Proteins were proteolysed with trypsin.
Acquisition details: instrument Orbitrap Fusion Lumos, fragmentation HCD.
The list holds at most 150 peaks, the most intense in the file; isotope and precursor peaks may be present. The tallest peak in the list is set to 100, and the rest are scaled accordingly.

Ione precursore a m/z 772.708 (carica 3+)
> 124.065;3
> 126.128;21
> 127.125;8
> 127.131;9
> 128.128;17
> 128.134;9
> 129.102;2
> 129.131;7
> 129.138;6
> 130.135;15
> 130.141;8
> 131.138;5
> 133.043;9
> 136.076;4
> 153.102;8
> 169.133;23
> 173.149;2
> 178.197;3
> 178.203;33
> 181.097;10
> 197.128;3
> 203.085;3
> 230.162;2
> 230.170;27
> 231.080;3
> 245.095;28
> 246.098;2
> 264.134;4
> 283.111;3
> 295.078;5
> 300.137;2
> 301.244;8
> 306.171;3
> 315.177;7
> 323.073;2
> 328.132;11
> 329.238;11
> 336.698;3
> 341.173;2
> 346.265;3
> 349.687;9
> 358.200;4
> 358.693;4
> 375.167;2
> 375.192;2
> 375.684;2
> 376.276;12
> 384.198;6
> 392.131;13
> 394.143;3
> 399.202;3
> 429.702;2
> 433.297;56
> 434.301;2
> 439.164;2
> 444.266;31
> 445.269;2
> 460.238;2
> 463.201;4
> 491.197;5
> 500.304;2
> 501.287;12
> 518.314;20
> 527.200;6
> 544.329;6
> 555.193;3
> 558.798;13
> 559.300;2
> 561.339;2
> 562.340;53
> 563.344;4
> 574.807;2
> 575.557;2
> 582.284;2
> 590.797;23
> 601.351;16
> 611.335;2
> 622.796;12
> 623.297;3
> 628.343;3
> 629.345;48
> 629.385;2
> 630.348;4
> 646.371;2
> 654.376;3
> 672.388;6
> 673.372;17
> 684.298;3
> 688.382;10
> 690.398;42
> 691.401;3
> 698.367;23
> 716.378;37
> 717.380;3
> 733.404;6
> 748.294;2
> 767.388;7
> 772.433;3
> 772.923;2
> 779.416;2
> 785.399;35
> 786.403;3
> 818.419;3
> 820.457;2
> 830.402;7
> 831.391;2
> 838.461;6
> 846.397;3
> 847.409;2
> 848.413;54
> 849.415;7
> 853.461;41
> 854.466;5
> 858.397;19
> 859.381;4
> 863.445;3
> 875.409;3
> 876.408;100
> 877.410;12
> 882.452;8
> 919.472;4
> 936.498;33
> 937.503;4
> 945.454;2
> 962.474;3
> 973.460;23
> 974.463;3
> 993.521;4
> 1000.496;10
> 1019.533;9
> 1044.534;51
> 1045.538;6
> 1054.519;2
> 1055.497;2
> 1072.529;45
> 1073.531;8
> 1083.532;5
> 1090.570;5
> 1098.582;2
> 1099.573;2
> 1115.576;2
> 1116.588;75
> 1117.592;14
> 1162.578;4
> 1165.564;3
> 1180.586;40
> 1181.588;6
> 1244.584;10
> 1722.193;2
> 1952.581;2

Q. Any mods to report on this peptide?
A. Yes, this peptide has a TMT 6/10/11-plex tag on the N-terminus, carbamidomethylation on C6, oxidation on M10, oxidation on M11 and a TMT 6/10/11-plex tag on K16.

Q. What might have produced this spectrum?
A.
1) [TMT6plex]-VDGQSC[Carbamidomethyl]PVPM[Oxidation]M[Oxidation]YQEGK[TMT6plex] (prob. 0.99)

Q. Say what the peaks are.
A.
376.276	y1
433.297	y2
562.340	y3
690.398	y4
853.461	y5
1000.496	y6
1244.584	y8
622.796	y8++
329.238	b1
444.266	b2
501.287	b3
629.345	b4
716.378	b5
876.408	b6
973.460	b7
1072.529	b8
544.329	y3-H2O
672.388	y4-H2O
673.372	y4-NH3
336.698	y4-H2O++
936.498	y6-CH4SO
1083.532	y7-CH4SO
1180.586	y8-CH4SO
590.797	y8-CH4SO++
611.335	b4-H2O
698.367	b5-H2O
858.397	b6-H2O
859.381	b6-NH3
1054.519	b8-H2O
1055.497	b8-NH3
301.244	a1
601.351	a4
688.382	a5
848.413	a6
1044.534	a8
169.133	internal-PV-CO
197.128	internal-PV
245.095	internal-PM[Oxidation]
295.078	internal-M[Oxidation]M[Oxidation]
392.131	internal-PM[Oxidation]M[Oxidation]
439.164	internal-M[Oxidation]YQ
491.197	internal-VPM[Oxidation]M[Oxidation]
555.193	internal-PM[Oxidation]M[Oxidation]Y
133.043	immonium C(cam)
136.076	immonium Y
230.170	cleaved tag
126.128	reporter ion
127.125	reporter ion
127.131	reporter ion
128.128	reporter ion
128.134	reporter ion
129.131	reporter ion
129.138	reporter ion
130.135	reporter ion
130.141	reporter ion
131.138	reporter ion
246.098	internal-PM[Oxidation] isotope
434.301	y2 isotope
445.269	b2 isotope
563.344	y3 isotope
623.297	y8++ isotope
630.348	b4 isotope
691.401	y4 isotope
717.380	b5 isotope
849.415	a6 isotope
854.466	y5 isotope
877.410	b6 isotope
937.503	y6-CH4SO isotope
974.463	b7 isotope
1045.538	a8 isotope
1073.531	b8 isotope
1181.588	y8-CH4SO isotope

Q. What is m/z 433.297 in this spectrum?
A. Assignment for m/z 433.297: y2, i.e. the last 2 residues (GK), charge 1+.